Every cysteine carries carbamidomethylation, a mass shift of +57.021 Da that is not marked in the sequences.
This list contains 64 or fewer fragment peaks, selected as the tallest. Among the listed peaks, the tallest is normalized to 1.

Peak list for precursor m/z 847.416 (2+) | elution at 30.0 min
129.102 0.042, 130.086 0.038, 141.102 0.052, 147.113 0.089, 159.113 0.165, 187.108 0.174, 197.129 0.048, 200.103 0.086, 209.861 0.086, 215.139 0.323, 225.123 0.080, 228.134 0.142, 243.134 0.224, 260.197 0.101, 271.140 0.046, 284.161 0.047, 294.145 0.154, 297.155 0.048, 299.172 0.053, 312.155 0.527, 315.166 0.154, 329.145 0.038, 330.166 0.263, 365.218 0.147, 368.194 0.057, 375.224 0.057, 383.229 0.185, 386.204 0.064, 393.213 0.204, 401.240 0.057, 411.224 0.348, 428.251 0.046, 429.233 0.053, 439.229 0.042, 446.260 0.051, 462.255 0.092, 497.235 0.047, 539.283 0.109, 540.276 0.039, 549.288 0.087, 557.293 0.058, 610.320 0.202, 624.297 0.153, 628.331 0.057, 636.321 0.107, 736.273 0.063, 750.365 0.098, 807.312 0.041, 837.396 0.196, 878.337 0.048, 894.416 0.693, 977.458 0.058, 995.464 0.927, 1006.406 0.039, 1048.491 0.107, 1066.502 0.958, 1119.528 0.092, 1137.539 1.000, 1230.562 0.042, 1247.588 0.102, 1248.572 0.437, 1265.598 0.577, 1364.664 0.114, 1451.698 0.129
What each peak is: 1137.539 = y12; 1066.502 = y11; 995.464 = y10; 894.416 = y9; 1265.598 = y13; 312.155 = b3-H2O; 1248.572 = y13-NH3; 411.224 = b4-H2O; 215.139 = a2; 330.166 = b3; 243.134 = b2; 610.320 = b6-H2O; 837.396 = y8; 187.108 = internal SV; 159.113 = internal SV-CO; 315.166 = internal SVQ; 624.297 = y13-H2O²⁺; 228.134 = internal VQ; 1451.698 = y15; 1364.664 = y14; 539.283 = b5-H2O; 636.321 = y6; 1048.491 = y11-H2O; 1247.588 = y13-H2O; 260.197 = y2; 750.365 = y7; 462.255 = y4; 1119.528 = y12-H2O; 147.113 = y1; 549.288 = y5; 200.103 = internal QA; 225.123 = b2-H2O; 386.204 = internal SVQA; 557.293 = b5; 977.458 = y10-H2O; 628.331 = b6; 375.224 = y3; 401.240 = a4; 299.172 = internal VQA; 429.233 = b4; 297.155 = internal SVQ-H2O; 271.140 = internal QAA; 428.251 = internal LSVQ; 129.102 = y1-H2O; 130.086 = y1-NH3
Leading candidate: ELSVQAATGSNSSSDLK
ID confidence: 99%
Alternative assignments: none in contention
Mods: none; Chemical formula: C68H116N20O30; Monoisotopic mass: 1692.8166 Da; Bonds covered: 15 of 16; Protein match: Flagellin (fliC, Q0JYN2); Species: Cupriavidus necator; Observed mass: 1692.817 Da; Order not fixed by the main ion series: E1-L2

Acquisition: Sample species: Cupriavidus necator H16. Recorded for this sample: strain: H16 (DSM 428); genome: GCA_000009285.2; material: whole cells; setting: chemostat steady state; medium: minimal medium, ammonium limitation (fructose carbon source); dilution rate: 0.20 per hour. Proteolysis was carried out with trypsin. Instrument: Q Exactive HF (fragmentation by HCD).